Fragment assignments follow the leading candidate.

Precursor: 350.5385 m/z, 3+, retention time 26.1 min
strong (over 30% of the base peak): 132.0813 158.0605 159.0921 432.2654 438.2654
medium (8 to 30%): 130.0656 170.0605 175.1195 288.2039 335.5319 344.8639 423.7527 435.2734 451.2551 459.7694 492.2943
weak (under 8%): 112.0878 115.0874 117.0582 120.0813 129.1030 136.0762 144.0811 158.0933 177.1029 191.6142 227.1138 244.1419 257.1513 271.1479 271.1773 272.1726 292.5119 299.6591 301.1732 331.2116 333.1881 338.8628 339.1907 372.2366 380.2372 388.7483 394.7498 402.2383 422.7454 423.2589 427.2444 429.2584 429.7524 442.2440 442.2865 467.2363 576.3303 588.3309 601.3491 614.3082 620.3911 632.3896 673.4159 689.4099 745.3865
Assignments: 432.2654 [y7++], 159.0921 [immonium W], 344.8639 [parent-NH3+++], 175.1195 [y1+], 492.2943 [y4+], 288.2039 [y2+], 423.7527 [y7-NH3++], 435.2734 [y3+], 620.3911 [y5+], 120.0813 [immonium F], 388.7483 [y6++], 271.1479 [b4-NH3++], 423.2589 [y7-H2O++], 429.2584 [internal SRKG], 372.2366 [internal SRK], 158.0933 [y1-NH3+], 271.1773 [y2-NH3+], 112.0878 [immonium R-NH3], 244.1419 [internal SR], 380.2372 [y6-NH3++], 299.6591 [b5-NH3++], 745.3865 [b6-NH3+]
What it could be:
1) WSRKGFIR, 99%
Modifications: none
Formula: C49H76N16O10
Calculated mass: 1048.5930 Da
Error: +0.6 ppm
Intensity explained: 45%
Bond coverage: 7 of 7
Protein: Inositol polyphosphate-5-phosphatase A (INPP5A, Q14642)
Residues: 161-168
Order not shown by the fragments: none

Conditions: Source organism: Homo sapiens. Proteins were digested with trypsin. Fragmentation by HCD.